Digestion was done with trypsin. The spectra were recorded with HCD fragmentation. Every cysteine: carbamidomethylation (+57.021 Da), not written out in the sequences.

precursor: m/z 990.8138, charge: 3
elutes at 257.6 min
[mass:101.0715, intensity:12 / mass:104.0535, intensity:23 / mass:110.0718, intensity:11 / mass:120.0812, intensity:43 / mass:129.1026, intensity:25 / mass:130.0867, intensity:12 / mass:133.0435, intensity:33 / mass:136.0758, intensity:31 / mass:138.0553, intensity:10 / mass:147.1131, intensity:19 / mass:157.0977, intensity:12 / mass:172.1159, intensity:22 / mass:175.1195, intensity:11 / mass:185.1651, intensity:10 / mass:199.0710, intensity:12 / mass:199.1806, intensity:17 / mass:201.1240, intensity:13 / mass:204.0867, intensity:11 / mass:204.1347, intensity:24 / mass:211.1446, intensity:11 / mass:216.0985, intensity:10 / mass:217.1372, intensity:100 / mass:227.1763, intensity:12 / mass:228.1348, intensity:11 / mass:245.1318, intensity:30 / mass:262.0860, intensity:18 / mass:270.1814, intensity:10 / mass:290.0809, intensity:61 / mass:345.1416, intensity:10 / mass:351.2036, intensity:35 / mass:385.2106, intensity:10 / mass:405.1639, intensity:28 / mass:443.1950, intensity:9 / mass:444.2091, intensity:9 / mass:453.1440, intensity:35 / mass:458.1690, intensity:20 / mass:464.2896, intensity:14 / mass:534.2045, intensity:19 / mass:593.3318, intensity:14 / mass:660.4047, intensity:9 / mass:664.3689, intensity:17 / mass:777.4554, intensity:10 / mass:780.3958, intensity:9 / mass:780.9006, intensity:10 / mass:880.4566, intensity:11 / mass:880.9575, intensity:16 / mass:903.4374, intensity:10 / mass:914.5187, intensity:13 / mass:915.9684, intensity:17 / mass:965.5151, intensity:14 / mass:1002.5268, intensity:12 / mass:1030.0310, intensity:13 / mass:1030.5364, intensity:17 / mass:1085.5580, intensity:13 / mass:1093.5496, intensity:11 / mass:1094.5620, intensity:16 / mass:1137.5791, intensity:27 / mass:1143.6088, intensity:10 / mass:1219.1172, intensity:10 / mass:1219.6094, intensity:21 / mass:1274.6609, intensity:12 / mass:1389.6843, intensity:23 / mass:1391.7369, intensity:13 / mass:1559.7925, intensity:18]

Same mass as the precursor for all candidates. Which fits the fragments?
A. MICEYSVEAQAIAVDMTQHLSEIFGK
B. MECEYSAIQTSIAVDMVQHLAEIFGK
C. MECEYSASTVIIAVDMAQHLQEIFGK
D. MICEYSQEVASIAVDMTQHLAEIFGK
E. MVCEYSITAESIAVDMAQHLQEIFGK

Choice D, MICEYSQEVASIAVDMTQHLAEIFGK. Matched ions (b and y): 11 for A, 8 for B, 5 for C, 22 for D and 5 for E.

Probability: 0.99
Ion assignments:
- 147.11: y1
- 204.13: y2
- 351.20: y3
- 464.29: y4
- 593.33: y5
- 664.37: y6
- 777.46: y7
- 914.52: y8
- 1143.61: y10
- 1274.66: y11
- 1389.68: y12
- 1559.79: y14
- 780.40: y14^2+
- 880.46: y16^2+
- 915.97: y17^2+
- 965.52: y18^2+
- 1030.03: y19^2+
- 1137.58: y21^2+
- 1219.12: y22^2+
- 245.13: b2
- 405.16: b3
- 534.20: b4
- 129.10: y1-H2O
- 130.09: y1-NH3
- 1085.56: y20-NH3^2+
- 217.14: a2
- 201.12: int SI
- 216.10: int SQ
- 262.09: int CE-CO
- 290.08: int CE
- 345.14: int SQE
- 444.21: int SQEV
- 453.14: int CEY
- 101.07: Imm-Q
- 104.05: Imm-M
- 110.07: Imm-H
- 120.08: Imm-F
- 133.04: Imm-C(cam)
- 136.08: Imm-Y
- 780.90: y14^2+ isotope
- 880.96: y16^2+ isotope
- 1030.54: y19^2+ isotope
- 1219.61: y22^2+ isotope